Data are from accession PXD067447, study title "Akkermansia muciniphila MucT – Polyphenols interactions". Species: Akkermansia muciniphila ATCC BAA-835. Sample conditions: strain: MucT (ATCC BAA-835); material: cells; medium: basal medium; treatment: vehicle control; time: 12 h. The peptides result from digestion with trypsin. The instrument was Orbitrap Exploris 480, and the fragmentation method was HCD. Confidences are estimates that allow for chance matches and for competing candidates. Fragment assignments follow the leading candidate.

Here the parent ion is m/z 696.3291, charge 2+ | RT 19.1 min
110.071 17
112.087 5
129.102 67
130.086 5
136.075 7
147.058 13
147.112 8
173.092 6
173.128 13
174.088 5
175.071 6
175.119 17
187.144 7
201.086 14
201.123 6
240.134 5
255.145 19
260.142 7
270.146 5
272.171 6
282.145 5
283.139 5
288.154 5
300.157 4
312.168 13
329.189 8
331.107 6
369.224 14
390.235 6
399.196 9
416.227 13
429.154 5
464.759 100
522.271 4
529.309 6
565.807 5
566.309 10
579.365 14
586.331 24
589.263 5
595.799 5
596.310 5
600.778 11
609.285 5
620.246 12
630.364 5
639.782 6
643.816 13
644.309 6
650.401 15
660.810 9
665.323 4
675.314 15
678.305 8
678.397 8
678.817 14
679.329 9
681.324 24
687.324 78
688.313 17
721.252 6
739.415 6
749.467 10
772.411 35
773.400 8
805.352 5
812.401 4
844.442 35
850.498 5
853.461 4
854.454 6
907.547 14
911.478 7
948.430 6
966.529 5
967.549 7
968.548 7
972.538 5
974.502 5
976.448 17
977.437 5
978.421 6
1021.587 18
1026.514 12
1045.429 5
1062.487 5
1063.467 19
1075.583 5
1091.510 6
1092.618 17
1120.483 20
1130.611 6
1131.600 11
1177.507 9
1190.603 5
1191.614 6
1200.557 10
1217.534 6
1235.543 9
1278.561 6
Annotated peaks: 175.12 y1 +R, 272.17 y2 +P, 329.19 y3 +G, 416.23 y4 +S, 529.31 y5 +L, 586.33 y6 +G, 772.41 y7 +W, 464.76 y8++ +R, 522.27 y9++ +D, 175.07 b2 +SS, 620.25 b5 +C[Propionamide]DR, 1063.47 b9, 1120.48 b10 +G, 1217.53 b11 +P, 255.15 y2-NH3, 312.17 y3-NH3, 399.20 y4-NH3, 911.48 y8-NH3, 1026.51 y9-NH3, 1200.56 y10-NH3, 600.78 y10-NH3++, 331.11 b3-H2O, 687.32 prec-H2O++, 173.13 int LS-CO, 201.12 int LS, 112.09 Imm-R-NH3
Potential peptides:
#1 SSC[Propionamide]DRWGLSGPR: 90%
Modified residues: propionamide on C3; Calculated monoisotopic mass: 1390.6412 Da; Error: +1.8 ppm; Bonds covered: 10 of 11; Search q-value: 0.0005; Species: Akkermansia muciniphila; Measured neutral mass: 1390.644 Da; Order taken from the database: none